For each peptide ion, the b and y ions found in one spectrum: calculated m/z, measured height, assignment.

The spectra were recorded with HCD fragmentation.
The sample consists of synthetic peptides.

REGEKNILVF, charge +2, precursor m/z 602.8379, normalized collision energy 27
166.086(6) (y1)
265.155(21) (y2)
286.151(1) (b2)
357.680(3) (b6^2+)
378.239(1) (y3)
414.222(28) (b7^2+)
470.764(56) (b8^2+)
472.215(8) (b4)
520.298(100) (b9^2+)
600.310(12) (b5)
714.353(8) (b6)
827.437(21) (b7)
940.521(29) (b8)
1039.589(1) (b9)

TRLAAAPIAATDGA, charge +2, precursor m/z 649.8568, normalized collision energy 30
147.076(18) (y2)
262.103(25) (y3)
341.206(44) (b7^2+)
363.151(27) (y4)
397.748(33) (b8^2+)
433.266(100) (b9^2+)
434.188(17) (y5)
442.277(3) (b4)
468.785(40) (b10^2+)
505.225(10) (y6)
513.314(22) (b5)
519.309(17) (b11^2+)
584.352(68) (b6)
605.333(10) (b13^2+)
681.404(4) (b7)
715.362(16) (y8)
786.399(4) (y9)
794.488(80) (b8)
857.436(3) (y10)
865.525(90) (b9)
936.562(70) (b10)
1037.610(22) (b11)
1152.637(9) (b12)

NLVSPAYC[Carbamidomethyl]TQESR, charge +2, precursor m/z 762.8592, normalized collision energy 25
175.119(1) (y1)
228.134(66) (b2)
262.151(4) (y2)
327.203(66) (b3)
391.194(3) (y3)
414.235(27) (b4)
519.252(2) (y4)
556.245(50) (y9^2+)
582.325(1) (b6)
599.761(32) (y10^2+)
620.300(5) (y5)
649.296(8) (y11^2+)
705.838(1) (y12^2+)
780.331(12) (y6)
943.394(10) (y7)
1014.431(6) (y8)
1111.484(86) (y9)
1198.516(100) (y10)
1297.584(28) (y11)

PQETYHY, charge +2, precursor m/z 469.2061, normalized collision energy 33
182.081(34) (y1)
226.119(49) (b2)
292.129(2) (y4^2+)
319.140(100) (y2)
355.161(31) (b3)
378.669(12) (b6^2+)
456.209(17) (b4)
482.203(18) (y3)
583.251(18) (y4)
619.272(15) (b5)
712.294(29) (y5)
756.331(4) (b6)
840.352(22) (y6)

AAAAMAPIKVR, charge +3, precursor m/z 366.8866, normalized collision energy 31
143.081(37) (b2)
175.119(12) (y1)
214.119(11) (b3)
274.187(5) (y2)
306.713(43) (y5^2+)
342.232(18) (y6^2+)
402.282(17) (y3)
407.752(3) (y7^2+)
443.271(6) (y8^2+)
478.789(2) (y9^2+)
515.366(14) (y4)
612.419(100) (y5)
683.456(42) (y6)
814.497(21) (y7)
885.534(6) (y8)

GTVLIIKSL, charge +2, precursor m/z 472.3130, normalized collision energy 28
132.102(10) (y1)
159.076(20) (b2)
219.134(25) (y2)
258.145(37) (b3)
287.202(3) (y5^2+)
343.744(6) (y6^2+)
347.229(80) (y3)
371.229(39) (b4)
393.278(6) (y7^2+)
460.313(79) (y4)
484.313(17) (b5)
573.397(100) (y5)
597.397(3) (b6)
686.481(82) (y6)
785.549(13) (y7)
812.524(4) (b8)

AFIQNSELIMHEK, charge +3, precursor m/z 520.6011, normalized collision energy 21
219.113(22) (b2)
332.197(3) (b3)
385.715(1) (y6^2+)
493.752(1) (y8^2+)
544.255(3) (y4)
550.774(8) (y9^2+)
614.803(28) (y10^2+)
657.339(3) (y5)
671.345(100) (y11^2+)
744.879(6) (y12^2+)
770.423(2) (y6)
1100.541(1) (y9)

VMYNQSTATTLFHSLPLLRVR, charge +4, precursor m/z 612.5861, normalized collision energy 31
175.119(9) (y1)
231.116(47) (b2)
364.233(6) (y9^3+)
377.258(2) (y6^2+)
394.180(4) (b3)
413.256(7) (y10^3+)
433.800(3) (y7^2+)
450.950(2) (y11^3+)
477.316(15) (y8^2+)
484.633(4) (y12^3+)
508.222(2) (b4)
518.316(12) (y13^3+)
541.995(7) (y14^3+)
545.846(32) (y9^2+)
575.677(13) (y15^3+)
604.688(25) (y16^3+)
619.380(47) (y10^2+)
675.922(24) (y11^2+)
685.388(3) (y18^3+)
726.446(40) (y12^2+)
739.743(3) (y19^3+)
753.509(3) (y6)
776.970(69) (y13^2+)
812.488(63) (y14^2+)
863.012(63) (y15^2+)
906.528(100) (y16^2+)
970.557(35) (y17^2+)
1027.579(12) (y18^2+)

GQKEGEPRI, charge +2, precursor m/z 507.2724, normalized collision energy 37
186.087(22) (b2)
288.203(1) (y2)
314.182(1) (b3)
385.256(91) (y3)
414.732(17) (y7^2+)
441.725(2) (b8^2+)
443.225(10) (b4)
500.246(1) (b5)
514.298(3) (y4)
571.320(69) (y5)
629.289(3) (b6)
700.362(100) (y6)
828.457(59) (y7)

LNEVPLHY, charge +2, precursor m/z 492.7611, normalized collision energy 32
182.081(10) (y1)
228.134(32) (b2)
265.142(5) (y4^2+)
319.140(78) (y2)
357.177(22) (b3)
432.224(9) (y3)
529.277(100) (y4)
628.345(21) (y5)
757.388(14) (y6)
871.431(18) (y7)

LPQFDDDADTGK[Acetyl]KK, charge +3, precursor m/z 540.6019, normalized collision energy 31
147.113(14) (y1)
211.144(14) (b2)
275.208(11) (y2)
302.195(76) (y5^2+)
339.203(3) (b3)
359.708(11) (y6^2+)
395.227(27) (y7^2+)
445.313(8) (y3)
452.740(16) (y8^2+)
502.335(27) (y4)
510.254(22) (y9^2+)
567.767(41) (y10^2+)
601.298(3) (b5)
603.382(41) (y5)
641.302(100) (y11^2+)
705.331(35) (y12^2+)
716.325(8) (b6)
718.409(30) (y6)
753.857(62) (y13^2+)
789.446(16) (y7)
831.352(22) (b7)
904.473(8) (y8)
1017.416(11) (b9)
1019.500(8) (y9)
1134.527(16) (y10)
1281.596(14) (y11)